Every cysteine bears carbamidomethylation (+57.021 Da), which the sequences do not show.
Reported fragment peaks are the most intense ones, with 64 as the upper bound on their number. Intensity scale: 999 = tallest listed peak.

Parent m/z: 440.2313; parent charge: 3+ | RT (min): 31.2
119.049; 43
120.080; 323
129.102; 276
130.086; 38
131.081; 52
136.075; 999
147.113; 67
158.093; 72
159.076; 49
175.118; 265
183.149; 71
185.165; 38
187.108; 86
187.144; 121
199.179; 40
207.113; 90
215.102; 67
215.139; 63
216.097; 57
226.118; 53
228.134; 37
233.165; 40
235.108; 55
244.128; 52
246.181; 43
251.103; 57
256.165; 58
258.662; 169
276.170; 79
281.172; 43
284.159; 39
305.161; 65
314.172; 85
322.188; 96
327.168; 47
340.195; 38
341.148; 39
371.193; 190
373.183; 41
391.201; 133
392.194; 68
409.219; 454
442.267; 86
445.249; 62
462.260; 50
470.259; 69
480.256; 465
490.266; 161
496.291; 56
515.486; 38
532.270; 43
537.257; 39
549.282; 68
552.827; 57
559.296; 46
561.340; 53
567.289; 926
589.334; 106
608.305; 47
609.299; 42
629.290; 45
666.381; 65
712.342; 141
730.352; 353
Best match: FKDVVYSASFR (confident)
Modified residues: none; Mass error: +0.3 ppm; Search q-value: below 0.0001; Protein: U3 small nucleolar RNA-associated protein 15 (UTP15, Q04305); Location: 80-90; Protein's organism: Saccharomyces cerevisiae; Residues the ladder does not order: F1-K2
Labelled peaks:
119.049; 43 (n/a)
120.080; 323 (immonium F)
129.102; 276 (n/a)
130.086; 38 (n/a)
131.081; 52 (SA-CO internal)
136.075; 999 (immonium Y)
147.113; 67 (n/a)
158.093; 72 (y1-NH3)
159.076; 49 (SA internal)
175.118; 265 (y1)
183.149; 71 (n/a)
185.165; 38 (n/a)
187.108; 86 (DV-CO internal)
187.144; 121 (n/a)
199.179; 40 (n/a)
207.113; 90 (SF-CO internal)
215.102; 67 (DV internal)
215.139; 63 (n/a)
216.097; 57 (n/a)
226.118; 53 (n/a)
228.134; 37 (n/a)
233.165; 40 (n/a)
235.108; 55 (SF internal)
244.128; 52 (KD internal)
246.181; 43 (n/a)
251.103; 57 (YS internal)
256.165; 58 (n/a)
258.662; 169 (n/a)
276.170; 79 (b2)
281.172; 43 (n/a)
284.159; 39 (n/a)
305.161; 65 (y2-NH3)
314.172; 85 (DVV internal)
322.188; 96 (y2)
327.168; 47 (n/a)
340.195; 38 (n/a)
341.148; 39 (n/a)
371.193; 190 (n/a)
373.183; 41 (b3-H2O)
391.201; 133 (b3)
392.194; 68 (y3-NH3)
409.219; 454 (y3)
442.267; 86 (KDVV internal)
445.249; 62 (n/a)
462.260; 50 (n/a)
470.259; 69 (n/a)
480.256; 465 (y4)
490.266; 161 (b4)
496.291; 56 (n/a)
515.486; 38 (n/a)
532.270; 43 (n/a)
537.257; 39 (n/a)
549.282; 68 (y5-H2O)
552.827; 57 (n/a)
559.296; 46 (n/a)
561.340; 53 (a5)
567.289; 926 (y5)
589.334; 106 (b5)
608.305; 47 (n/a)
609.299; 42 (n/a)
629.290; 45 (n/a)
666.381; 65 (n/a)
712.342; 141 (y6-H2O)
730.352; 353 (y6)

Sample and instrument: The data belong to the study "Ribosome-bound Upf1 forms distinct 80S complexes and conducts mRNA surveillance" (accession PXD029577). Organism(s): Saccharomyces cerevisiae. Conditions of this sample: method: Orbitrap Fusion Lumos, C-terminal FLAG tag dataset. The sample was digested using trypsin.